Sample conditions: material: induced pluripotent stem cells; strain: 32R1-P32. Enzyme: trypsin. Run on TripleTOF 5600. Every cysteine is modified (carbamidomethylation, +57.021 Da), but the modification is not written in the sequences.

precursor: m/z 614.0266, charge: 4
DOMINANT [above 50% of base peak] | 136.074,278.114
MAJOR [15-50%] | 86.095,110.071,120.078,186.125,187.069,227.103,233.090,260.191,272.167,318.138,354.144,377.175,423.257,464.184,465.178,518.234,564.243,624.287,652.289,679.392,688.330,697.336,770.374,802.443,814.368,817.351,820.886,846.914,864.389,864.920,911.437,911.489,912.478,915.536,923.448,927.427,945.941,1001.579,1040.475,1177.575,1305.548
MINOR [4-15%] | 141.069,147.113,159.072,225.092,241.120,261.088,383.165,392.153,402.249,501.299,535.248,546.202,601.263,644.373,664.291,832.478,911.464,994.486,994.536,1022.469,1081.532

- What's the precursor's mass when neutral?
  Evaluating 4 × (m/z − 1.00728) gives 2452.077 Da.

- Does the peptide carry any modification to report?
  The answer is no.

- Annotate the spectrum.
  147.113 [y1], 423.257 [y3], 911.464 [y7], 1040.475 [y8], 1177.575 [y9], 770.374 [y12^2], 820.886 [y13^2], 864.389 [y14^2], 945.941 [y15^2], 187.069 [b2], 464.184 [b4], 1022.469 [y8-H2O], 624.287 [y10-NH3^2], 354.144 [int(SHE)], 86.095 [immonium L/I], 110.071 [immonium H], 136.074 [immonium Y]

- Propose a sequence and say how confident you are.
  GEYNVYSTFQSHEPEFDYLK - confident

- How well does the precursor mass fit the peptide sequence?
  Against the calculated m/z of 614.0288, the error is -3.5 ppm.

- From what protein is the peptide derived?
  Serine/threonine-protein phosphatase 2A 55 kDa regulatory subunit B alpha isoform (PPP2R2A, P63151), residues 69 to 88; it is shared, with other genes numbering 2.

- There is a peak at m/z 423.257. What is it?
  m/z 423.257: y3, the last 3 residues (YLK), charge 1+.